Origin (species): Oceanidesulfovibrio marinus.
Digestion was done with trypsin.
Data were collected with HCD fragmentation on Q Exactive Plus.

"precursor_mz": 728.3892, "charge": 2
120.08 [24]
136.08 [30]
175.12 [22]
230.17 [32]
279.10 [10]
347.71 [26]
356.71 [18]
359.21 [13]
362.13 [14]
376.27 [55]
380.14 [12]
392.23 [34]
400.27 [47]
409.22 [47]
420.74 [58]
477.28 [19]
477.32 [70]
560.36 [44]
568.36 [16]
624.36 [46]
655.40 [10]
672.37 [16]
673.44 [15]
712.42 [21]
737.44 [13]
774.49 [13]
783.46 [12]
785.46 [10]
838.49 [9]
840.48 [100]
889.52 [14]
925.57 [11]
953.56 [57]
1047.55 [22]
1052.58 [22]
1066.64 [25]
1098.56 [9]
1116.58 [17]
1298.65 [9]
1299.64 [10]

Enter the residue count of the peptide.
Peptide length = 10 residues.

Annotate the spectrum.
120.08  imm. F
175.12  y1
230.17  intact tag
359.21  b1
409.22  y3
672.37  b4
785.46  b5
1047.55  b7
1116.58  b8-18

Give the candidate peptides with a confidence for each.
(+229.16)-EALELFDSFR
Match probability: 99%

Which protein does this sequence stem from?
histidine kinase (E8L03_04990, A0ABX6NEU9), residues 38 to 47 (shared; other genes: 1).

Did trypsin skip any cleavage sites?
Zero.

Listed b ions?
b1, b4, b5 and b7.

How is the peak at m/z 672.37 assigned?
The ion b4 gives the peak at m/z 672.37; it corresponds to the first 4 residues (EALE), charge 1+.